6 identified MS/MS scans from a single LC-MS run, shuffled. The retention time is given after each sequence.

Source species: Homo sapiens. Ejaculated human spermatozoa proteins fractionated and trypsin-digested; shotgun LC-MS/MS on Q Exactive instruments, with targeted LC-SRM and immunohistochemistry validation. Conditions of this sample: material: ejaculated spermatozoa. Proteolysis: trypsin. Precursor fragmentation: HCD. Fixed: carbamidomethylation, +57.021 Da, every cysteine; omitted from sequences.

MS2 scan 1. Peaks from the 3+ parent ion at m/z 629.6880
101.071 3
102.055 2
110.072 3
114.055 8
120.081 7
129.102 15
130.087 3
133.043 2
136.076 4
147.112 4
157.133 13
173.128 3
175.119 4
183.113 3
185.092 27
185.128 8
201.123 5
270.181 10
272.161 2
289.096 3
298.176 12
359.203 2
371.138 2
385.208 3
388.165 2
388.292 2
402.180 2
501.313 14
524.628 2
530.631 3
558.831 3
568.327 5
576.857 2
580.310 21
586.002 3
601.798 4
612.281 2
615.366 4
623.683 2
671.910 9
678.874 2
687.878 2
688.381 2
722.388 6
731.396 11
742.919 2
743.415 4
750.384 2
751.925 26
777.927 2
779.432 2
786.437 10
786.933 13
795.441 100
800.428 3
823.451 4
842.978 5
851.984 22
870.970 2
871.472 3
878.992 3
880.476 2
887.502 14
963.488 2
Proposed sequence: [Acetyl]-AALSCLLDSVRRDIKK (confidence 99%)
Fragment annotation: 114.055 = b1; 129.102 = y1-H2O; 130.087 = y1-NH3; 133.043 = imm. C(cam); 147.112 = y1; 157.133 = int(AL-CO); 173.128 = int(LS-CO); 183.113 = int(LS-H2O); 185.092 = b2; 185.128 = int(AL); 201.123 = int(LS); 270.181 = a3; 272.161 = int(ALS); 298.176 = b3; 385.208 = b4; 388.292 = y3; 501.313 = y8++; 530.631 = y13+++; 558.831 = y9++; 568.327 = y14+++; 615.366 = y10++; 623.683 = precursor-H2O+++; 671.910 = y11++; 742.919 = y12-H2O++; 743.415 = y12-NH3++; 750.384 = b13++; 751.925 = y12++; 786.437 = y13-H2O++; 786.933 = y13-NH3++; 795.441 = y13++; 842.978 = y14-H2O++; 851.984 = y14++; 870.970 = b15++; 871.472 = b15++ M+1; 878.992 = y15-NH3++; 887.502 = y15++
tR = 70.5 min

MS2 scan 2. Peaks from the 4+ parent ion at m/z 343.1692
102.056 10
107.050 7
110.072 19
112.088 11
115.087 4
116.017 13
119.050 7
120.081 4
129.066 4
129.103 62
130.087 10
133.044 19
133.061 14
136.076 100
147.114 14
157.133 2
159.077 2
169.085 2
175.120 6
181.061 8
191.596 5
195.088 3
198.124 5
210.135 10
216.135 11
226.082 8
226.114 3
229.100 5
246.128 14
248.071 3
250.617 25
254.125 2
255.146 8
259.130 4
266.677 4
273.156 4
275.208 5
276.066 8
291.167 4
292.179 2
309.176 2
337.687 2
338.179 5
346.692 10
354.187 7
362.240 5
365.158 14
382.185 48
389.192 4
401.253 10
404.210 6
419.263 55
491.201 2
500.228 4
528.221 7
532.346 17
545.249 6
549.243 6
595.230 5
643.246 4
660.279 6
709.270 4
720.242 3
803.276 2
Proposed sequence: ENRYDCLGSKK (confidence 99%)
Fragment annotation: 102.056 = a1; 112.088 = imm. R-NH3; 129.103 = y1-H2O; 130.087 = y1-NH3; 133.044 = imm. C(cam); 136.076 = imm. Y; 147.114 = y1; 191.596 = b3-H2O++; 198.124 = int(SK-H2O); 210.135 = y4++; 216.135 = int(SK); 226.082 = b2-H2O; 248.071 = int(DC-CO); 255.146 = int(GSK-H2O); 266.677 = y5++; 273.156 = int(GSK); 275.208 = y2; 276.066 = int(DC); 337.687 = y6-H2O++; 338.179 = y6-NH3++; 346.692 = y6++; 362.240 = y3; 382.185 = b3-H2O; 401.253 = y4-H2O; 404.210 = y7++; 419.263 = y4; 532.346 = y5; 545.249 = b4-H2O; 549.243 = int(NRYD); 595.230 = int(RYDC); 660.279 = b5-H2O
tR = 6.6 min

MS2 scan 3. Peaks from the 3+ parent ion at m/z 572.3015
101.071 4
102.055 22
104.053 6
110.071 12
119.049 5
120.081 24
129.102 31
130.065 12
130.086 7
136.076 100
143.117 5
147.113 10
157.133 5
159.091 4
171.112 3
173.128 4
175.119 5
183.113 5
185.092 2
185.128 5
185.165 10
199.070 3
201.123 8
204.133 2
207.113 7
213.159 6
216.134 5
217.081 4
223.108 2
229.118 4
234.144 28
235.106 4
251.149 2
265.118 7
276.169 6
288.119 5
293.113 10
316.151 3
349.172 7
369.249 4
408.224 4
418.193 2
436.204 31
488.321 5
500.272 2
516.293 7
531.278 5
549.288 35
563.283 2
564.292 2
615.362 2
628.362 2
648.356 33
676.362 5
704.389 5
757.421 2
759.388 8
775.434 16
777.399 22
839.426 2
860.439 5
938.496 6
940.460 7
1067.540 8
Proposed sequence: FKLVSEAYEVLSDSK (confidence 99%)
Fragment annotation: 102.055 = imm. E; 120.081 = imm. F; 129.102 = y1-H2O; 130.086 = y1-NH3; 136.076 = imm. Y; 147.113 = y1; 173.128 = int(LS-CO); 183.113 = int(LS-H2O); 185.165 = int(LV-CO); 199.070 = int(SE-H2O); 201.123 = int(LS); 207.113 = int(AY-CO); 213.159 = int(LV); 216.134 = y2-H2O; 217.081 = int(SE); 229.118 = int(EV); 234.144 = y2; 235.106 = int(AY); 265.118 = int(YE-CO); 276.169 = b2; 288.119 = int(SEA); 293.113 = int(YE); 316.151 = int(VSE); 349.172 = y3; 418.193 = y4-H2O; 436.204 = y4; 488.321 = b4; 531.278 = y5-H2O; 549.288 = y5; 648.356 = y6; 757.421 = b7-H2O; 759.388 = y7-H2O; 775.434 = b7; 777.399 = y7; 938.496 = b8; 940.460 = y8; 1067.540 = b9
tR = 63.7 min

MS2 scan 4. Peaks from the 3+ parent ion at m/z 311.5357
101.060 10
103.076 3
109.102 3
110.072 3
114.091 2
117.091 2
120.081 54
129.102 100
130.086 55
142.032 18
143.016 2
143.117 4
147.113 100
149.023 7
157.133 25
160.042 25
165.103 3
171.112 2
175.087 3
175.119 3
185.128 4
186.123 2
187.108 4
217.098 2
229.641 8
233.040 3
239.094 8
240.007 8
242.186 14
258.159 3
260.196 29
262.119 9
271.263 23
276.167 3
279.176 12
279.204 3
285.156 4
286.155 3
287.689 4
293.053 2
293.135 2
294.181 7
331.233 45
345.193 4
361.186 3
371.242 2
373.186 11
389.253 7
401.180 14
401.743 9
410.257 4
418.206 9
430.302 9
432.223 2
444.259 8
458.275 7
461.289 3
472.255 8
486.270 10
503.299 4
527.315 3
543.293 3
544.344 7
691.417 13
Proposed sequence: LKFNVAIK (confidence 99%)
Fragment annotation: 120.081 = imm. F; 129.102 = y1-H2O; 130.086 = y1-NH3; 143.117 = int(VA-CO); 147.113 = y1; 157.133 = int(AI-CO); 171.112 = int(VA); 185.128 = int(AI); 186.123 = b3-H2O++; 242.186 = b2; 260.196 = y2; 262.119 = int(FN); 285.156 = int(NVA); 331.233 = y3; 361.186 = int(FNV); 371.242 = b3-H2O; 389.253 = b3; 401.743 = y7-NH3++; 410.257 = y7++; 430.302 = y4; 432.223 = int(FNVA); 486.270 = b4-NH3; 503.299 = b4; 527.315 = y5-NH3; 544.344 = y5; 691.417 = y6
tR = 42.8 min

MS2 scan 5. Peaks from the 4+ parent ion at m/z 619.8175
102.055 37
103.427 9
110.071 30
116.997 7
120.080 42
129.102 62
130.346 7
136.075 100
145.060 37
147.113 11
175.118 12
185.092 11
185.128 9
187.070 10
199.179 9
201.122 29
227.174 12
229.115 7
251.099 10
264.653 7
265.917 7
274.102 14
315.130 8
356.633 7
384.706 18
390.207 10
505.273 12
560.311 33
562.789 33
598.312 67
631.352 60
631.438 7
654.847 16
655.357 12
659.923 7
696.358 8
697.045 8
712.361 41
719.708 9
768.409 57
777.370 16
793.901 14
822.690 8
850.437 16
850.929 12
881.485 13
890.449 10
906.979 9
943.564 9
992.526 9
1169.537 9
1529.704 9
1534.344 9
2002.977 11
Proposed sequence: SGEN[Deamidated]FKLLYDLADQLHAAVGASR (confidence 99%)
Fragment annotation: 102.055 = imm. E; 110.071 = imm. H; 120.080 = imm. F; 136.075 = imm. Y; 145.060 = b2; 175.118 = y1; 185.128 = int(LA); 187.070 = int(GE); 199.179 = int(LL-CO); 201.122 = int(DL-CO); 227.174 = int(LL); 229.115 = int(DL); 274.102 = b3; 315.130 = int(ADQ); 384.706 = y8++; 390.207 = y4; 505.273 = y10++; 560.311 = y6; 562.789 = y11++; 598.312 = y12++; 631.352 = y7; 654.847 = y13++; 696.358 = b19+++; 712.361 = y14++; 768.409 = y8; 777.370 = b7; 793.901 = y15++; 850.437 = y16++; 881.485 = y9; 890.449 = b8; 906.979 = y17++; 992.526 = y10-NH3
tR = 77.2 min

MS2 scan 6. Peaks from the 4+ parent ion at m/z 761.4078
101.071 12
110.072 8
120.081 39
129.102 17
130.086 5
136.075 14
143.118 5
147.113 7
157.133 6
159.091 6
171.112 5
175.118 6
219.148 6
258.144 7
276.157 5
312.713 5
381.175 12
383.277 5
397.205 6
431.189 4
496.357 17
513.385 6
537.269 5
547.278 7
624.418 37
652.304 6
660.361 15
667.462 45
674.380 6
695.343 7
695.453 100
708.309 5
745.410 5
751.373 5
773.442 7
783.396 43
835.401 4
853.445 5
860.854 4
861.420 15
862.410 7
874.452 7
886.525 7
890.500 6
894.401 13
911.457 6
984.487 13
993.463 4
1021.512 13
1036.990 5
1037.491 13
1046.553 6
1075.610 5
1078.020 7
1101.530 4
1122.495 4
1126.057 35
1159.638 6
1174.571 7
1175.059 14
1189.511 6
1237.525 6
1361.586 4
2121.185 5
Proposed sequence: RLLLQAPPGEFVNAFDDLCLLIRDEK (confidence 99%)
Fragment annotation: 101.071 = imm. Q; 120.081 = imm. F; 129.102 = y1-H2O; 130.086 = y1-NH3; 147.113 = y1; 258.144 = y2-H2O; 276.157 = y2; 312.713 = b5++; 381.175 = int(PPGE); 383.277 = b3; 431.189 = int(PGEF); 496.357 = b4; 547.278 = y4; 624.418 = b5; 660.361 = y5; 695.343 = y11++; 695.453 = b6; 745.410 = b14-NH3++; 773.442 = y6; 783.396 = y20+++; 861.420 = y14++; 886.525 = y7; 984.487 = y16++; 1046.553 = y8; 1075.610 = b10; 1126.057 = y19++; 1159.638 = y9; 1174.571 = y20++
tR = 79.8 min